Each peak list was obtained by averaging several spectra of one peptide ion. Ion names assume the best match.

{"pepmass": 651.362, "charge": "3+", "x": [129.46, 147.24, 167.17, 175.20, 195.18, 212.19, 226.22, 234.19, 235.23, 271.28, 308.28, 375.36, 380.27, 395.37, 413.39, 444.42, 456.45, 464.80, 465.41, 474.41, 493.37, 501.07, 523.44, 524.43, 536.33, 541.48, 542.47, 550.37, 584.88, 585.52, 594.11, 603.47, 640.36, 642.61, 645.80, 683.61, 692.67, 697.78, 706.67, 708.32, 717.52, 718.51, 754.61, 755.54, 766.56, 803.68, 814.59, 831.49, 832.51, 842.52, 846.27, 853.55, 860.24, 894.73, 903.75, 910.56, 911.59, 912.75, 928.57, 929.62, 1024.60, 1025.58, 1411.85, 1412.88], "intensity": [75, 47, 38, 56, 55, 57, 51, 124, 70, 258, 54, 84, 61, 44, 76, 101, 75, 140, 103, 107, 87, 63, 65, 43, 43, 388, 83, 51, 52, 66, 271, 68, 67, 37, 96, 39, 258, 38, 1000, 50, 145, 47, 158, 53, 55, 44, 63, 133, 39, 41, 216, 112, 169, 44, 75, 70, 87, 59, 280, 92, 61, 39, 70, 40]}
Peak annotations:
- y1, 147.24
- y2, 234.19
- y4, 444.42
- y7, 766.56
- y8, 853.55
- b8++, 501.07
- b9++, 550.37
- b10++, 594.11
- b11++, 642.61
- b14++, 803.68
- b15++, 860.24
- b16++, 903.75
- b10-H2O++, 584.88
- b16-H2O++, 894.73
- b4++ or y5++, 271.28
- y5 or b4, 541.48
- y13++ or b12++, 706.67
- prec-H2O+++, 645.80
Leading candidate: RIRDPSFQVSPQPPLSK
Assignment confidence: 0.99
Modified residues: none; Matched intensity: 44%; Cleavages seen: 8 of 16; Order not shown by the fragments: R1-Q8, Q12-P13

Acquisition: Source organism: Zea mays. Ions fragmented via HCD. The fragment scans are low resolution (about ±0.5 m/z).